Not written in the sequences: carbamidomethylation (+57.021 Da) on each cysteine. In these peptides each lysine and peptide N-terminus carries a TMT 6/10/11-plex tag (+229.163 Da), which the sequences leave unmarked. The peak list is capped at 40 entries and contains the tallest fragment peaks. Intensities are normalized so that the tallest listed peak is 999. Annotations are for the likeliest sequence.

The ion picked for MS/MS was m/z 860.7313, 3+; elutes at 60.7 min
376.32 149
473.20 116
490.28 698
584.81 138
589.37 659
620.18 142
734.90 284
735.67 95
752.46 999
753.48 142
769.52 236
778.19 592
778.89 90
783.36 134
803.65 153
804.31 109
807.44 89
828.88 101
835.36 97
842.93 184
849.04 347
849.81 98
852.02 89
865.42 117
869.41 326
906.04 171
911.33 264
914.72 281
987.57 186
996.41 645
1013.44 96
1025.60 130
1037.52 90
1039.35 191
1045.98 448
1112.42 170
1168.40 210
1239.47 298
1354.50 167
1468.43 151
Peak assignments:
- 376.32: y1 +K
- 490.28: y2 +N
- 589.37: y3 +V
- 752.46: y4 +Y
- 865.42: y5 +I
- 1025.60: y6 +C
- 1112.42: y7 +S
- 835.36: y12++
- 620.18: b3 +N[Deamidated]CD
- 783.36: b4 +Y
- 911.33: b5 +Q
- 1039.35: b6 +Q
- 1168.40: b7 +E
- 584.81: b7++
- 1239.47: b8 +A
- 1354.50: b9 +D
- 1468.43: b10 +N
- 734.90: b10++
- 778.19: b11++ +S
- 914.72: b13++ +CI
- 996.41: b14++ +Y
- 1045.98: b15++ +V
- 473.20: y2-NH3
- 769.52: b11-H2O++
- 906.04: b13-H2O++
- 987.57: b14-H2O++
- 753.48: y4 isotope
Rank 1: N[Deamidated]CDYQQEADNSCIYVNK (95%)
Theoretical neutral mass: 2579.1674 Da | Mass error: +1.8 ppm | Explained intensity: 81% | Bonds covered: 14 of 16 | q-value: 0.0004 | Species: Homo sapiens | Measured neutral mass: 2579.172 Da

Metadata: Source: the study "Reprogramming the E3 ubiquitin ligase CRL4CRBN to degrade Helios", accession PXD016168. The sample was obtained from Homo sapiens. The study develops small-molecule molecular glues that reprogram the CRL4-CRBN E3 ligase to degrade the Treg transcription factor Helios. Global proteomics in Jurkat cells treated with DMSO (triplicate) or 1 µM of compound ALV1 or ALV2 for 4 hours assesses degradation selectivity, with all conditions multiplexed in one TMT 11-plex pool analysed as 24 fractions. Sample conditions: run type: fraction series; strain: Jurkat; material: cells; health: T-cell acute lymphoblastic leukemia cell line; time: 4 hours; tmt channels: vehicle (DMSO) x3, ALV1 1 µM, ALV2 1 µM; fraction: 6. Protein digestion was performed with trypsin. Data were collected with CID fragmentation on Orbitrap Fusion Lumos. Fragment tolerance: 0.5 m/z.